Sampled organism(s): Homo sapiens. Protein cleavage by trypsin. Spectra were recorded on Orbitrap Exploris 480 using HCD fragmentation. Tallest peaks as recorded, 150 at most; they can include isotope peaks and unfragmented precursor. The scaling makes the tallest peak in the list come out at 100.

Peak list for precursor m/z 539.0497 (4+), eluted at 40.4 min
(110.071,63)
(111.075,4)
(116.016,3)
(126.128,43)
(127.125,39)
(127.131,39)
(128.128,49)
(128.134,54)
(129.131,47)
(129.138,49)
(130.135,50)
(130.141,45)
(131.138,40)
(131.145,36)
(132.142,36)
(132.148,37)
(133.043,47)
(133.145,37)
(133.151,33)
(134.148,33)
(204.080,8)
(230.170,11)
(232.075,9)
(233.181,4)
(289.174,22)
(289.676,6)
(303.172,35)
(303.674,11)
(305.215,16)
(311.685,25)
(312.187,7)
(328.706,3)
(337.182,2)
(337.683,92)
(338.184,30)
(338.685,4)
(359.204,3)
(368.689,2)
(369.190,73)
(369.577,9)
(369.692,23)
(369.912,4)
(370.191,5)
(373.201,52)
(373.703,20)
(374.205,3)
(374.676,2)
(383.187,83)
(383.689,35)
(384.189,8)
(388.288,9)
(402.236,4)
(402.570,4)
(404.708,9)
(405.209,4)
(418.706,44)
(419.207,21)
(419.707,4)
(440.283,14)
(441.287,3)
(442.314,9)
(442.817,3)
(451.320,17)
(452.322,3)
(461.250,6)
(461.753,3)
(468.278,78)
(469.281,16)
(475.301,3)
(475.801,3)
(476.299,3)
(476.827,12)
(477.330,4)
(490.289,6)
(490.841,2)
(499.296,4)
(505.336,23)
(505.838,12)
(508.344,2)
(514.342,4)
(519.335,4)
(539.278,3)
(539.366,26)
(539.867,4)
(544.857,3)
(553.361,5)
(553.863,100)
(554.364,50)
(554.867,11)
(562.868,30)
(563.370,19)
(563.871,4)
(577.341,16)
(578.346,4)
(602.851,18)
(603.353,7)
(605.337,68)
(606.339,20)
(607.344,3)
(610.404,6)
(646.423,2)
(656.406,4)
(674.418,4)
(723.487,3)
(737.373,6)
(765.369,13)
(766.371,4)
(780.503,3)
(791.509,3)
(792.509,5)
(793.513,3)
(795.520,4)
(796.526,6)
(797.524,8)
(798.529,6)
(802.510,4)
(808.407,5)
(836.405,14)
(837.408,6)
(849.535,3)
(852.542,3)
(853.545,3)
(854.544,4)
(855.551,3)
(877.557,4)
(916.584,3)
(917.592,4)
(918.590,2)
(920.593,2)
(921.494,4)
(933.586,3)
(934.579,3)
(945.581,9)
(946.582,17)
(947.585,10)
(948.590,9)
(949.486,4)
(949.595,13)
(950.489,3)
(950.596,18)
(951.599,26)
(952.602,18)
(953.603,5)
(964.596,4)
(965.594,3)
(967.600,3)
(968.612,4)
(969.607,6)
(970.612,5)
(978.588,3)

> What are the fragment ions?
y1 (451.320) | y2²⁺ (442.314) | y5²⁺ (602.851) | y5³⁺ (402.236) | b1 (468.278) | b2 (605.337) | b2²⁺ (303.172) | b3 (765.369) | b3²⁺ (383.187) | b4 (836.405) | b4²⁺ (418.706) | b5 (949.486) | y3-H3PO4²⁺ (476.827) | y4-H3PO4²⁺ (505.336) | y5-H3PO4²⁺ (553.863) | y6-H3PO4²⁺ (610.404) | a1 (440.283) | a2 (577.341) | a3 (737.373) | a4 (808.407) | a5 (921.494) | int. C[+57.0215]A-CO (204.080) | int. C[+57.0215]A (232.075) | imm(H) (110.071) | imm(C(cam)) (133.043) | cleaved tag (305.215) | reporter (126.128) | reporter (127.125) | reporter (127.131) | reporter (128.128) | reporter (128.134) | reporter (129.131) | reporter (129.138) | reporter (130.135) | reporter (130.141) | reporter (131.138) | reporter (131.145) | reporter (132.142) | reporter (132.148) | reporter (133.145) | reporter (133.151) | reporter (134.148) | imm(H)+i (111.075) | b2²⁺+i (303.674) | b3²⁺+i (383.689) | b3²⁺+2i (384.189) | y5³⁺+i (402.570) | b4²⁺+i (419.207) | b4²⁺+2i (419.707) | a1+i (441.287) | y2²⁺+i (442.817) | y1+i (452.322) | b1+i (469.281) | y3-H3PO4²⁺+i (477.330) | y4-H3PO4²⁺+i (505.838) | y5-H3PO4²⁺+i (554.364) | y5-H3PO4²⁺+2i (554.867) | a2+i (578.346) | y5²⁺+i (603.353) | b2+i (606.339) | b2+2i (607.344) | b3+i (766.371) | b4+i (837.408) | b5+i (950.489)

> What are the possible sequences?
{"[+304.2071]-YHC[+57.0215]AIPGS[+79.9663]K[+304.2071]K[+304.2071]": 0.99}

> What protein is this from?
Intermembrane lipid transfer protein VPS13C (VPS13C, Q709C8), residues 3634 to 3643.